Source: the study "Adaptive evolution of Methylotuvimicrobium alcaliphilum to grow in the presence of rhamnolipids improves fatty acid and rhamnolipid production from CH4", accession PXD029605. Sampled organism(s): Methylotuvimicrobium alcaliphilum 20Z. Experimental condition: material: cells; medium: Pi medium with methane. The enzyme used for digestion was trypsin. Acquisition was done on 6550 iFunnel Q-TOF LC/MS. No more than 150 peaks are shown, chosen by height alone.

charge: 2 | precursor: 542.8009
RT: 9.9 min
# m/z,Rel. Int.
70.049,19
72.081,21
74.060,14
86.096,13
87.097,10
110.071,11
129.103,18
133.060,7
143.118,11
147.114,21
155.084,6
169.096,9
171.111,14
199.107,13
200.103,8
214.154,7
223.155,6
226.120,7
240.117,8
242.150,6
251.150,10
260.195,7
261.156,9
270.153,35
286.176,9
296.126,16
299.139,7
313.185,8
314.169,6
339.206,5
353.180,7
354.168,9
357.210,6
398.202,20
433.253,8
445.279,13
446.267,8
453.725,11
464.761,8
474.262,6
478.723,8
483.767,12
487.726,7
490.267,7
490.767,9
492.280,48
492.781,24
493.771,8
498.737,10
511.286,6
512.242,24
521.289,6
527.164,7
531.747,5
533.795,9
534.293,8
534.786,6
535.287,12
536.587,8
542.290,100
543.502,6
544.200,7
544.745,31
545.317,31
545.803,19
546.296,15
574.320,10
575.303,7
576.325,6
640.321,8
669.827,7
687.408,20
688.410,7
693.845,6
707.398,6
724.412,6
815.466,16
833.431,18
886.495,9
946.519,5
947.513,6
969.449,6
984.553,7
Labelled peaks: 74.060 a(1), 86.096 L/I immonium, 129.103 y(1)-H2O, 147.114 y(1), 171.111 a(2), 199.107 b(2), 242.150 a(3), 261.156 y(2), 313.185 internal AQI, 314.169 internal IEA, 357.210 y(3)-NH3, 398.202 b(4), 445.279 y(4), 483.767 y(9)-NH3 2+, 492.280 y(9) 2+, 492.781 y(9) 2+ isotope, 511.286 b(5), 533.795 precursor-H2O 2+, 534.293 precursor-H2O 2+ isotope, 574.320 y(5), 640.321 b(6), 687.408 y(6), 688.410 y(6) isotope, 815.466 y(7), 886.495 y(8)
Best match: TPAQIEAINK
Estimated confidence: secure
Modifications: none
Chemical formula: C47H81N13O16
Calculated mass: 1083.5924 Da
Precursor mass error: -4.8 ppm
Explained intensity: 33%
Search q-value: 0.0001
Protein: Transketolase (tkt, G4T0K3)
Location: 536-545
Species: Methylotuvimicrobium alcaliphilum
Residues the ladder does not order: A7-I8